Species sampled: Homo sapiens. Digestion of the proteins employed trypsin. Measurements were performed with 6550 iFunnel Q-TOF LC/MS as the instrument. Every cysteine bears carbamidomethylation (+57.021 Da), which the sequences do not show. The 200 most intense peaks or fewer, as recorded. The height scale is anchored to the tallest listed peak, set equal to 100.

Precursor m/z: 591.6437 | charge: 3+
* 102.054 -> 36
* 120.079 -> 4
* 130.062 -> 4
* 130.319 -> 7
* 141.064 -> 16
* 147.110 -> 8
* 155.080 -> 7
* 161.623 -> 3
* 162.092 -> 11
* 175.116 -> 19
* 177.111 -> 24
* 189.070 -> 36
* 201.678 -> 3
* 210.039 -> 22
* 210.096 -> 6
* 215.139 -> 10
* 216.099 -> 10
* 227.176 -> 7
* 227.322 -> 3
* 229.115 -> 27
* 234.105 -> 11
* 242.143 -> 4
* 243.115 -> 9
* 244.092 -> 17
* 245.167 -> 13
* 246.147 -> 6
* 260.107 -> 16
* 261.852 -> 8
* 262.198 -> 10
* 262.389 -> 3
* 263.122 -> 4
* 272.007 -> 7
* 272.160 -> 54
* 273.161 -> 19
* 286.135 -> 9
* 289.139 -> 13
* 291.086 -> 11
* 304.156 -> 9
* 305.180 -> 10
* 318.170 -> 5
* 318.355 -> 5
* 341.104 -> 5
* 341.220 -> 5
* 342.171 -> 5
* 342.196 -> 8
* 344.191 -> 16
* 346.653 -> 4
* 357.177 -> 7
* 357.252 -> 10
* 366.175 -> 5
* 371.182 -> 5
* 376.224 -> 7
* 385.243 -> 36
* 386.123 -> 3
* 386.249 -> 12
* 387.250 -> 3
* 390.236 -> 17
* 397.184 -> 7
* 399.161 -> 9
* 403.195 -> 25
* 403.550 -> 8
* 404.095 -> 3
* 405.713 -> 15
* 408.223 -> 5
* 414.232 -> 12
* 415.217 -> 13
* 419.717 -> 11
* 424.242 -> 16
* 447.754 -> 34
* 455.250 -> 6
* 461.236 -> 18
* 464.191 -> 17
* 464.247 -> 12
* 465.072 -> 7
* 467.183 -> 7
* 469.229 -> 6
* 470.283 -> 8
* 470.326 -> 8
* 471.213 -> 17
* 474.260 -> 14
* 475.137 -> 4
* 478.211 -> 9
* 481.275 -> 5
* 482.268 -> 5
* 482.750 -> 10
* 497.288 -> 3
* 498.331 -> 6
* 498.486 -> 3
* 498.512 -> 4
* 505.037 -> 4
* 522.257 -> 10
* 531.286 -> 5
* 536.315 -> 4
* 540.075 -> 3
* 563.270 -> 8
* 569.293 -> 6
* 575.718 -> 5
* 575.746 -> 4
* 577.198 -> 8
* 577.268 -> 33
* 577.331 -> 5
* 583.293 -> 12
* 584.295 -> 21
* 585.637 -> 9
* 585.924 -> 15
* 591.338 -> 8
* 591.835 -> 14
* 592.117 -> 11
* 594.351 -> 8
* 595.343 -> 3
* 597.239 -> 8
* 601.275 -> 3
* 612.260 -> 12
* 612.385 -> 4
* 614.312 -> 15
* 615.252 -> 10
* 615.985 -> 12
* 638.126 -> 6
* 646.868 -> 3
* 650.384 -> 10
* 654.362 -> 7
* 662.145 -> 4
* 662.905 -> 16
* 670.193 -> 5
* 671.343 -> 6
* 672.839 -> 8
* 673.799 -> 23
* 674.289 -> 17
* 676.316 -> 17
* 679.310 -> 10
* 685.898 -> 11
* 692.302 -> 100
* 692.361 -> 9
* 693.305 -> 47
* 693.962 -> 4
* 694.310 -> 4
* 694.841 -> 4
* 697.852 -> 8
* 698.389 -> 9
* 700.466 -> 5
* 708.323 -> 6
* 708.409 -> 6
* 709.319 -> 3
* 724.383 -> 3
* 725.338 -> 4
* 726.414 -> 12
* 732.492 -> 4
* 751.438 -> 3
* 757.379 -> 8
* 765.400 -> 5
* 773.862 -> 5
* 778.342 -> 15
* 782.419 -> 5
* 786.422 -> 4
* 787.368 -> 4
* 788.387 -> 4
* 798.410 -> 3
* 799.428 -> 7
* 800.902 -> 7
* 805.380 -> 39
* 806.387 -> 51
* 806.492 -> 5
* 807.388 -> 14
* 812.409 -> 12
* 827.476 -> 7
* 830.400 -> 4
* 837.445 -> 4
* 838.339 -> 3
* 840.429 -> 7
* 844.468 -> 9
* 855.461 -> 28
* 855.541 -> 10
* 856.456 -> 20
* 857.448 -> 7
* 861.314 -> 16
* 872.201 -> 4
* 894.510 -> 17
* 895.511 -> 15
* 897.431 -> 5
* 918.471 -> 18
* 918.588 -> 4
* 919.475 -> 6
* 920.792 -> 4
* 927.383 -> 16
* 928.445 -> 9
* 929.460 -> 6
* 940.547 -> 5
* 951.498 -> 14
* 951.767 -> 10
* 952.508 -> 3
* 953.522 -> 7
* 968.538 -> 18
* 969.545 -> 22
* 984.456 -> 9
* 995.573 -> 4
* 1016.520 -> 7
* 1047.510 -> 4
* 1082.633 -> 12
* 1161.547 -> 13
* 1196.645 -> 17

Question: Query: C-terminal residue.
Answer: Arginine [R].

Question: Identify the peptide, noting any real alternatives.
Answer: TGIILNNELLDLCER 99%

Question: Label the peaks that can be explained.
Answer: imm(E) (102.05), b2-H2O (141.06), y1 (175.12), b3 (272.16), b3 iso1 (273.16), y4++ (289.14), y2 (304.16), int. ILN (341.22), y5++ (346.65), int. NEL (357.18), b4 (385.24), b4 iso1 (386.25), b4 iso2 (387.25), y6++ (403.20), y3 (464.19), b5 (498.33), y4 (577.27), prec-H2O+++ (585.64), b6-H2O (594.35), b6-NH3 (595.34), y5-H2O (674.29), y5 (692.30), y5 iso1 (693.31), y5 iso2 (694.31), y11++ (694.84), b7-H2O (708.41), b7 (726.41), y6-H2O (787.37), y13-NH3++ (799.43), y6 (805.38), b8-H2O (837.45), b8 (855.46), y7 (918.47), y7 iso1 (919.48), a9 (940.55), b9-NH3 (951.50), b9-NH3 iso1 (952.51), b9 (968.54), y8 (1047.51), y9 (1161.55), b11 (1196.65)

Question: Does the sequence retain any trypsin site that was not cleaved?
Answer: It has none.